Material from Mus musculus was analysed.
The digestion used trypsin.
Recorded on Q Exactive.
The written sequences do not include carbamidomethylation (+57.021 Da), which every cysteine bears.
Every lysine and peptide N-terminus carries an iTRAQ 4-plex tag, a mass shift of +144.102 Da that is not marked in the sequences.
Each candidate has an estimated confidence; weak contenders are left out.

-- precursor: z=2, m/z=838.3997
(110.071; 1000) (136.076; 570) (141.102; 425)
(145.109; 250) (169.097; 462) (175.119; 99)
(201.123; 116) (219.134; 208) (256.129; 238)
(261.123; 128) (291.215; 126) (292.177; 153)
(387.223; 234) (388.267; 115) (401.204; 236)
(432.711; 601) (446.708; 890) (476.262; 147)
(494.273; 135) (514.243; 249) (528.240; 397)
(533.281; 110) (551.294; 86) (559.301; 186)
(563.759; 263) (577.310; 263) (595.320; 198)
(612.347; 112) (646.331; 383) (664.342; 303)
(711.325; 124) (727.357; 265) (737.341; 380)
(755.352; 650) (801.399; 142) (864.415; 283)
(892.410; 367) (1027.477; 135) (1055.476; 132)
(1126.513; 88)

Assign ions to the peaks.
219.134 is y(2) +SL, 387.223 is y(4) +PA, 292.177 is b(1) +F, 494.273 is b(3) +TT, 595.320 is b(4) +T, 755.352 is b(5) +C, 892.410 is b(6) +H, 446.708 is b(6)^2+, 1055.476 is b(7) +Y, 528.240 is b(7)^2+, 1126.513 is b(8) +A, 563.759 is b(8)^2+, 201.123 is y(2)-H2O, 476.262 is b(3)-H2O, 577.310 is b(4)-H2O, 737.341 is b(5)-H2O, 727.357 is a(5), 864.415 is a(6), 1027.477 is a(7), 141.102 is internal-PA-CO, 169.097 is internal-PA, 256.129 is internal-PAS, 261.123 is internal-YP, 110.071 is Imm-H, 136.076 is Imm-Y, 145.109 is cleaved tag

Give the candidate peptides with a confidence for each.
  FTTTCHYAYPASL: 0.99